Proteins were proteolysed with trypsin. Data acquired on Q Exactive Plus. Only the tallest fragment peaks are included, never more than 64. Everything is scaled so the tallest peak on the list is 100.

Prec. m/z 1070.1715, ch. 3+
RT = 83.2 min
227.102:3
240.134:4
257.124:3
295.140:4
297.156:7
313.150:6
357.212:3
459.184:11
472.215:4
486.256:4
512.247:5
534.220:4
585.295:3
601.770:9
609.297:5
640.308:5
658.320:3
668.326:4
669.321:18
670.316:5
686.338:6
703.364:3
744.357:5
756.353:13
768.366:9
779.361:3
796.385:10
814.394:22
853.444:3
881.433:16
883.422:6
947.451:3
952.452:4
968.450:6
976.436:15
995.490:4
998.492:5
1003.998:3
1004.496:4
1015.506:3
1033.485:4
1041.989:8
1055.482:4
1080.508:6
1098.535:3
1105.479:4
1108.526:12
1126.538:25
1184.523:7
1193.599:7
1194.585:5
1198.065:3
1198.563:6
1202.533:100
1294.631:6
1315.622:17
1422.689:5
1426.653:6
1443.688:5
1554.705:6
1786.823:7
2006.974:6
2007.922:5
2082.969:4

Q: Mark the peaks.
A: 1202.533: y11+; 1126.538: b10+; 814.394: b7+; 669.321: y6+; 1315.622: y12+; 976.436: y9+; 756.353: y7+; 1108.526: b10-H2O+; 459.184: y4+; 796.385: b7-H2O+; 601.770: y11++; 1041.989: y19++; 1184.523: y11-H2O+; 297.156: int(QPA); 1786.823: y16+; 686.338: b6+; 1554.705: y14-NH3+; 313.150: int(QPS); 1294.631: b12+; 1198.563: y22++ isotope; 1426.653: y26++; 883.422: b16++; 2006.974: b18+; 1422.689: b13+; 512.247: int(PAQSQ); 609.297: int(PSQPAQ); 640.308: int(PAQSQQ); 1443.688: y13+; 668.326: b6-H2O+; 472.215: int(QSQQ); 534.220: int(PEGYS); 486.256: b4+; 1033.485: y19-NH3++; 1004.496: b18++ isotope; 1105.479: y10+; 295.140: int(QPS-H2O); 2082.969: y19+; 240.134: b2-H2O+; 1198.065: y22++; 257.124: int(QQ); 947.451: b17++; 357.212: b3+; 1003.998: b18++; 227.102: int(PE)

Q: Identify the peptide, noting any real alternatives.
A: EKVEAEQPSQPAQSQQQLPEGYSPIHSSE (99%)

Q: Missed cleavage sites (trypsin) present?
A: 1 found, after K2.